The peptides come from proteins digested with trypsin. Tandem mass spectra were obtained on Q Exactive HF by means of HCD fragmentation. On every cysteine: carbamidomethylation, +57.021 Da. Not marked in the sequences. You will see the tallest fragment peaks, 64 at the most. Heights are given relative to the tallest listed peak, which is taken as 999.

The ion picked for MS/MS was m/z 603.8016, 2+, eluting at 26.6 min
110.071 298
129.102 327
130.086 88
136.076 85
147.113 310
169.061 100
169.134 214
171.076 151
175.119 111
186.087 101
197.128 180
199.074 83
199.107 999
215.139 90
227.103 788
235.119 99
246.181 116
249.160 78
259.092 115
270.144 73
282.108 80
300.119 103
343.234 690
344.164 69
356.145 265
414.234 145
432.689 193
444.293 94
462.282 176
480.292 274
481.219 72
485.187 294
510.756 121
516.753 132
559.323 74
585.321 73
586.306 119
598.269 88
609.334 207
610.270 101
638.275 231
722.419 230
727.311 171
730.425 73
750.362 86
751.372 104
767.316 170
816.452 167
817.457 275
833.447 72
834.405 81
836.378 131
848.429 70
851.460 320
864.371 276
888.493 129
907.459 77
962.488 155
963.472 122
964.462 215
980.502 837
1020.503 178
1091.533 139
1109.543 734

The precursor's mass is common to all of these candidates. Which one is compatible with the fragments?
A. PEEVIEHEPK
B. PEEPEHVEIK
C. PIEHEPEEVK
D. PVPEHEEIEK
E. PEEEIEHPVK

Select E (PEEEIEHPVK). Count of matched b and y ions: 7 for A, 6 for B, 4 for C, 3 for D and 17 for E.

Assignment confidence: almost certain, 99%
Fragment annotation:
ion	m/z
Imm-H	110.071
y1-H2O	129.102
y1-NH3	130.086
y1	147.113
internal-PV-CO	169.134
internal-PV	197.128
a2	199.107
b2	227.103
internal-HP	235.119
y2	246.181
internal-EE	259.092
y3	343.234
b3	356.145
b7^2+	432.689
y4-H2O	462.282
y4	480.292
b8^2+	481.219
b4	485.187
b5	598.269
y5	609.334
y6	722.419
b6	727.311
y7-H2O	833.447
a7	836.378
y7	851.460
b7	864.371
y8-H2O	962.488
y8-NH3	963.472
y8	980.502
y9-H2O	1091.533
y9	1109.543